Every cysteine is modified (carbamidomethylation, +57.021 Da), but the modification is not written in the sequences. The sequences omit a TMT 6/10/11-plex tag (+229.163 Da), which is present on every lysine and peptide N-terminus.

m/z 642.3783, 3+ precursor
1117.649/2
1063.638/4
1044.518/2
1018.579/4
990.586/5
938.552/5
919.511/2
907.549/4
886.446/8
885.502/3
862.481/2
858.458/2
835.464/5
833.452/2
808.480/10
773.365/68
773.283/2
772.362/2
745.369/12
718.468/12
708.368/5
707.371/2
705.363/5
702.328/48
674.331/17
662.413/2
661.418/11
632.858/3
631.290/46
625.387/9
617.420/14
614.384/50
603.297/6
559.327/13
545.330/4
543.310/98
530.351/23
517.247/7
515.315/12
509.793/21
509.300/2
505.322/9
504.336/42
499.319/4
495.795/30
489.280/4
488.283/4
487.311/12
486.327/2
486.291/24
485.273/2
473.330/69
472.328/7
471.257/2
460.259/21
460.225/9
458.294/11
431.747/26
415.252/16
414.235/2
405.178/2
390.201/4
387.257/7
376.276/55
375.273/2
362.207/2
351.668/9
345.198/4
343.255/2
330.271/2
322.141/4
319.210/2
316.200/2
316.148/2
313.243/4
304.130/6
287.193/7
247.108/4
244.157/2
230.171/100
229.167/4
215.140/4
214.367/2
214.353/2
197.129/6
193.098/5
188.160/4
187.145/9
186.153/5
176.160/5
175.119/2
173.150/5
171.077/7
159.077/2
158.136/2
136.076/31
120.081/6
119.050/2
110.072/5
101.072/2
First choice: CKDGVVFGVEK, almost certain
Modifications: only the fixed ones
Formula: C78[13C]12H148N17[15N]3O23S
Mass error: +3.6 ppm
Intensity explained: 26%
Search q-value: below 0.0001
Protein: Proteasome subunit alpha type-3 (Psma3, O70435)
Species: Mus musculus
Precursor neutral mass: 1924.113 Da
Order not fixed by the main ion series: K2-D3, G8-V9
Peak assignments: 376.276 y1, 505.322 y2, 808.480 y5, 907.549 y6, 1063.638 y8, 390.201 b1, 862.481 b3, 431.747 b3²⁺, 919.511 b4, 460.259 b4²⁺, 1018.579 b5, 509.793 b5²⁺, 1117.649 b6, 559.327 b6²⁺, 632.858 b7²⁺, 487.311 y2-H2O, 244.157 y2-H2O²⁺, 362.207 a1, 990.586 a5, 120.081 imm(F), 230.171 tag ion

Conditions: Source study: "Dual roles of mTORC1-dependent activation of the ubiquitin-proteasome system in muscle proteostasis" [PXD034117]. Species: Mus musculus. Conditions of this sample: material: skeletal muscle. Proteins were digested with trypsin. Instrument: Q Exactive HF.